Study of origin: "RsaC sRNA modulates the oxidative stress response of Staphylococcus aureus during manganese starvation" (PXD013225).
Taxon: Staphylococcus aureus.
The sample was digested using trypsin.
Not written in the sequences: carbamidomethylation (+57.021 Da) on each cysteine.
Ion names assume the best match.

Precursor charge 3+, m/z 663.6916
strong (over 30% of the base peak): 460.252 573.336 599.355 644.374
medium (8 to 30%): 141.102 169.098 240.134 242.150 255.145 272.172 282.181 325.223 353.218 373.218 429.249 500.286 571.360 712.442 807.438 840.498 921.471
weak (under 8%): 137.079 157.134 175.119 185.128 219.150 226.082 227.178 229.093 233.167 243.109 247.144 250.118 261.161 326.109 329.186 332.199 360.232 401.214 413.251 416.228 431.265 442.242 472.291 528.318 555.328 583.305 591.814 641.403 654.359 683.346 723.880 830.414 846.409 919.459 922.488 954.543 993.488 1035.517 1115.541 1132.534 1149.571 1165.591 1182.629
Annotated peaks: 175.119 (y(1)), 272.172 (y(2)), 373.218 (y(3)), 460.252 (y(4)), 573.336 (y(5)), 644.374 (y(6)), 807.438 (y(7)), 921.471 (y(8)), 1035.517 (y(9)), 1149.571 (y(10)), 169.098 (b(2)), 240.134 (b(3)), 353.218 (b(4)), 500.286 (b(5)), 599.355 (b(6)), 712.442 (b(7)), 840.498 (b(8)), 954.543 (b(9)), 1182.629 (b(11)), 255.145 (y(2)-NH3), 442.242 (y(4)-H2O), 555.328 (y(5)-H2O), 1132.534 (y(10)-NH3), 1165.591 (b(11)-NH3), 141.102 (a(2)), 325.223 (a(4)), 472.291 (a(5)), 571.360 (a(6)), 157.134 (internal AI-CO), 185.128 (internal AI), 219.150 (internal FV-CO), 229.093 (internal NN), 233.167 (internal IF-CO), 242.150 (internal IQ), 243.109 (internal QN), 247.144 (internal FV), 261.161 (internal IF), 282.181 (internal PAI), 332.199 (internal AIF), 429.249 (internal PAIF), 431.265 (internal AIFV), 528.318 (internal PAIFV), 641.403 (internal PAIFVI)
Possible peptides: {"APAIFVIQNNNYAISTPR": "99%"}
PTMs: none; Explained intensity: 89%; Bonds covered: 16 of 17; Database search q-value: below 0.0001; Precursor neutral mass: 1988.053 Da